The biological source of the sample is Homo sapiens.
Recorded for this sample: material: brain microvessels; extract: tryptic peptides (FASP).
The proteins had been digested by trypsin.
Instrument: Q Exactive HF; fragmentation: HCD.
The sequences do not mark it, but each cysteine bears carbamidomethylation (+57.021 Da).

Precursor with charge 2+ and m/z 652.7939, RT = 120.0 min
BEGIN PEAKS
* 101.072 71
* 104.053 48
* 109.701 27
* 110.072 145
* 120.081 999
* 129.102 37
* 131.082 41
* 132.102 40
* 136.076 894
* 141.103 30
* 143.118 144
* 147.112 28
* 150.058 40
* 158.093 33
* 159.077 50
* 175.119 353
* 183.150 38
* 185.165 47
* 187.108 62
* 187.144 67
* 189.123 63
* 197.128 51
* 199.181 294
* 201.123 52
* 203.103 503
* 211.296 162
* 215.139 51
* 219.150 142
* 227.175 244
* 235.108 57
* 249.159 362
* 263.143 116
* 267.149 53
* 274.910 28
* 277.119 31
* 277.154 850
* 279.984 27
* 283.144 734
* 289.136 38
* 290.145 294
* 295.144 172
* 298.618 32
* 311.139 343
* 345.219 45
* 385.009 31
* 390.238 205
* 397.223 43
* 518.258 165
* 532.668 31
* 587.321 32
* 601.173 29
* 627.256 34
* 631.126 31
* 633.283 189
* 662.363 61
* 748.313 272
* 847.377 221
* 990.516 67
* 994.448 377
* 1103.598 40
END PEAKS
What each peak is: 175.119 y1, 290.145 y2, 518.258 y4, 633.283 y5, 748.313 y6, 847.377 y7, 994.448 y8, 311.139 b2, 158.093 y1-NH3, 283.144 a2, 120.081 imm(F), 136.076 imm(Y)
Leading candidate: FYFVDDIDDR [secure]
Mods: none; Monoisotopic mass: 1303.5721 Da; Error: +0.9 ppm; Bonds covered: 7 of 9; Protein's organism: Homo sapiens; Neutral mass: 1303.573 Da; Order taken from the database: F1-Y2, I7-D8